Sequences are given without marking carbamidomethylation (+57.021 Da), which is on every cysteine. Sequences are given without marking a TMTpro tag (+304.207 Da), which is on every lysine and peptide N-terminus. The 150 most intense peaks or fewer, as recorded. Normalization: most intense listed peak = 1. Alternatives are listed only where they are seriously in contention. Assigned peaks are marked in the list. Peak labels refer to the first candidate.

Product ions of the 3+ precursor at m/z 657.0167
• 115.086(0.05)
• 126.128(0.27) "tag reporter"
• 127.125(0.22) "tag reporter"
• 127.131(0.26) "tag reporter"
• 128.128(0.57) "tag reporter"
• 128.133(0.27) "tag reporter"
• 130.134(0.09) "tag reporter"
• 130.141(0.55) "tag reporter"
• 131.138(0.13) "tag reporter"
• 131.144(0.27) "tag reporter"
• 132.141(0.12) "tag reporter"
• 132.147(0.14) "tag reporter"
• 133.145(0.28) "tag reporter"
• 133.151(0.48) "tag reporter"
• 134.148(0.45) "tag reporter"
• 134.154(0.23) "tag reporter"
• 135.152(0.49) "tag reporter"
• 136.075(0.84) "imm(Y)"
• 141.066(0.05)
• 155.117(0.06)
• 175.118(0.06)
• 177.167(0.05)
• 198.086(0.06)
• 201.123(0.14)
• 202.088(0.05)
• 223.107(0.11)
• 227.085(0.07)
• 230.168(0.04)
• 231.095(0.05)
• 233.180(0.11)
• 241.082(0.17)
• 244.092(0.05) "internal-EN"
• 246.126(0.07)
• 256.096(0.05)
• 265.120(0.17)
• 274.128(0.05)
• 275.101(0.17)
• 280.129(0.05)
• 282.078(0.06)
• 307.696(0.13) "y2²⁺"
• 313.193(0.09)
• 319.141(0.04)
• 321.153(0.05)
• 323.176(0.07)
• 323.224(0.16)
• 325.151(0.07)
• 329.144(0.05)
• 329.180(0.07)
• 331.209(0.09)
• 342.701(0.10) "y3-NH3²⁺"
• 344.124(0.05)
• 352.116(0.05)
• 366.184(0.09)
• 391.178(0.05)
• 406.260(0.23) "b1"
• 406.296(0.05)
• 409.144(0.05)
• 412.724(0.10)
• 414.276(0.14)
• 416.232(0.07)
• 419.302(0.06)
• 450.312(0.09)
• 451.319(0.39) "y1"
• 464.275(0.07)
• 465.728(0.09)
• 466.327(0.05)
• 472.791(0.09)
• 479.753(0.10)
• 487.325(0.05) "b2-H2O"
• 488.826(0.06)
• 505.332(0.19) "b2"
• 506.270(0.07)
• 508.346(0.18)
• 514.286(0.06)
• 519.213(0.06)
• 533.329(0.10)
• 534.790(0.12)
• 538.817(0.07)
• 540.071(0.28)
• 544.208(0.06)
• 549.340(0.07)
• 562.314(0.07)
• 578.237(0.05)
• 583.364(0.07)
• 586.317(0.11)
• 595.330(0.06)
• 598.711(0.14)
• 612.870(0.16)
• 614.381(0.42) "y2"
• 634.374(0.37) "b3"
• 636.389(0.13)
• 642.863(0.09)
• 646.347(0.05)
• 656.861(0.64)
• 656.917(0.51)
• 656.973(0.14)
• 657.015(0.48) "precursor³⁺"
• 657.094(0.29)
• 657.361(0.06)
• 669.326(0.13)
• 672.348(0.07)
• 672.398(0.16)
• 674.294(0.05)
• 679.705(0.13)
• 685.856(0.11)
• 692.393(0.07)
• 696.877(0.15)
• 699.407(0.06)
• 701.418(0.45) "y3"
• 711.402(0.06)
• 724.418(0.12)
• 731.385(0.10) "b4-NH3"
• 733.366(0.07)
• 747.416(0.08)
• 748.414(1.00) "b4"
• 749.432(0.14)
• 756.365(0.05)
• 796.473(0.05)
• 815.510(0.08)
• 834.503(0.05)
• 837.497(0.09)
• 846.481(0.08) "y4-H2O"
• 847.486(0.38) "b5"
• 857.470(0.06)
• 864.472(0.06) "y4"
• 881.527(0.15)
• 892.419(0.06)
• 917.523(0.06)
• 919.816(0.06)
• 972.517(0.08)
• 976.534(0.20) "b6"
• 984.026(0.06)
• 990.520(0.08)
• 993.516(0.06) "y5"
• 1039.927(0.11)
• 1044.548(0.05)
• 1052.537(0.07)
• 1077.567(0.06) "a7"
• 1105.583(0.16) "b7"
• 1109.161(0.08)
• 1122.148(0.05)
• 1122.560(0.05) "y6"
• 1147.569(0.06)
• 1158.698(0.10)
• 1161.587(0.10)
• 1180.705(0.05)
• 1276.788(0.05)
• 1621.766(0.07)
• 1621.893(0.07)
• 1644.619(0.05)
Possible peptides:
1) TVENVEEYSYK - 99%
Formula: C76[13C]14H139N15[15N]4O29
Mass error: -2.8 ppm
Cleavages seen: 10 of 10
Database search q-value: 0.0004
Taxon: Homo sapiens
Measured neutral mass: 1968.028 Da
Stretches of unproven order: none

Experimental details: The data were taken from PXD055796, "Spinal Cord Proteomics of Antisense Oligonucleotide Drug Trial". The sample originates from Homo sapiens. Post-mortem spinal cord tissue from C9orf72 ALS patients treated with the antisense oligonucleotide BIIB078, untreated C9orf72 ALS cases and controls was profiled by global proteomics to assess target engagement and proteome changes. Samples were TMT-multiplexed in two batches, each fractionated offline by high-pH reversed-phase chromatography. The sample: run type: fraction series; material: spinal cord tissue; extract: high-pH reversed-phase peptide fraction; fraction: 58. Digested with trypsin. Spectra were acquired by HCD fragmentation; the instrument was Orbitrap Astral.